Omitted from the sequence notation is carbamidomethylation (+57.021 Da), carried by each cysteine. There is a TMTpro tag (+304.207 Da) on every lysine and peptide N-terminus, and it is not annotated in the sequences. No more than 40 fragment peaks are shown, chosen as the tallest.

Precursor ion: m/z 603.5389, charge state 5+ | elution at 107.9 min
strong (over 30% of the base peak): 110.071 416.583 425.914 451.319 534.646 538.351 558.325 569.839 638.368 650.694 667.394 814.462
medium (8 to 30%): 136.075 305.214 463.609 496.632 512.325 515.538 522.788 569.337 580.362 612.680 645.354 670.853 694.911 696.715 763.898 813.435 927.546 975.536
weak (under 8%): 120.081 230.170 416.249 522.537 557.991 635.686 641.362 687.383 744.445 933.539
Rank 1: TANKDHLVNAYNHLFESK
Confidence in the match: high, 99%
Theoretical neutral mass: 3012.6603 Da
Intensity explained: 81%
Protein: Peptidyl-prolyl cis-trans isomerase FKBP3 (Fkbp3, Q62446)
Position in protein: 53-70
Measured neutral mass: 3012.658 Da
Stretches of unproven order: T1-K4
Identified fragments:
immonium H 110.07
immonium F 120.08
immonium Y 136.08
cleaved tag 305.21
b6+++ 425.91
y1 451.32
b7+++ 463.61
b8+++ 496.63
b4++ 512.33
b9+++ 534.65
y2 538.35
b10+++ 558.33
b5++ 569.84
b11+++ 612.68
b6++ 638.37
b12+++ 650.69
y3 667.39
b7++ 694.91
b8++ 744.45
y10++ 763.90
y11++ 813.44
y4 814.46
y5 927.55
b12++ 975.54

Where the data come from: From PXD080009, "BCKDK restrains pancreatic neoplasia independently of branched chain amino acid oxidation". The sample derives from Mus musculus. Recorded for this sample: material: pancreas tissue; extract: phosphopeptide enrichment (Fe-NTA). The proteins underwent trypsin digestion. Acquisition: HCD on Orbitrap Fusion Lumos.